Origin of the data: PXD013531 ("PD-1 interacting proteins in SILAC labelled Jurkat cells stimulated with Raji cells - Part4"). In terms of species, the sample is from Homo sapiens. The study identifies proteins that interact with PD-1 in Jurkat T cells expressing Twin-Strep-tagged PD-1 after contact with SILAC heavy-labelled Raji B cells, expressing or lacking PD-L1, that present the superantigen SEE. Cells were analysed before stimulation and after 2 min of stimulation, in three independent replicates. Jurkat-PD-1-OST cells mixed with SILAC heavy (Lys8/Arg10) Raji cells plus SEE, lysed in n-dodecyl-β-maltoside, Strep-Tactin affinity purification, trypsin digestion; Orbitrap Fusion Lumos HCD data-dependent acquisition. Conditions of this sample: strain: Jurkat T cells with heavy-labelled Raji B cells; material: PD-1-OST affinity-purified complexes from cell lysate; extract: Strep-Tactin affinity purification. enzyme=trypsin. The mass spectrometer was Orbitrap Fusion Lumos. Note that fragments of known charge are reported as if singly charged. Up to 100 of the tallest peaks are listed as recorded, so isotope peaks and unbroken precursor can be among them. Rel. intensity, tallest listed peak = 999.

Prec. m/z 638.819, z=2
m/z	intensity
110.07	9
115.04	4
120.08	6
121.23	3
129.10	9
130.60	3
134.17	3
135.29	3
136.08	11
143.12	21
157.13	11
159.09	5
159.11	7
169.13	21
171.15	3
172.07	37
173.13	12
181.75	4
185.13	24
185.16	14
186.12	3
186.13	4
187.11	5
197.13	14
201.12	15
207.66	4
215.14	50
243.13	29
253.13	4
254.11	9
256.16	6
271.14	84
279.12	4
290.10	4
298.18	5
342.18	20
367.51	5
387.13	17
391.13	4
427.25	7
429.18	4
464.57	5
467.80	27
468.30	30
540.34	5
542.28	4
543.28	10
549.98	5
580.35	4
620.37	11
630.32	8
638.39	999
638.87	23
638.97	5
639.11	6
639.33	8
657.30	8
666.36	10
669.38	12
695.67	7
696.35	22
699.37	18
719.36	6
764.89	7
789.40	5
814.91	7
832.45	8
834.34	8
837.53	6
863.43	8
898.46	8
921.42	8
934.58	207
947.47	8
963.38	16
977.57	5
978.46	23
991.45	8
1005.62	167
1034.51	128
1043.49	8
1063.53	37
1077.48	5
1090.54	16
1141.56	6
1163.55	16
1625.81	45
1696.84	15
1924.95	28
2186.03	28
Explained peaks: y8 = 1034.51 | a2 = 215.14 | b2 = 243.13 | y1 = 185.13 | y9 = 1163.55 | y5 = 669.38 | immonium Y = 136.08 | y6 = 832.45 | y7 = 947.47 | y3 = 427.25 | y4 = 540.34 | y1 13C = 186.13
Candidates, best first: {"LESDYEILER(+10.01)": "99%"}
Modified residues: a heavy SILAC label on R10 | Molecular formula: C49[13C]6H87N9[15N]4O21 | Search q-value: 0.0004 | Taxon: Homo sapiens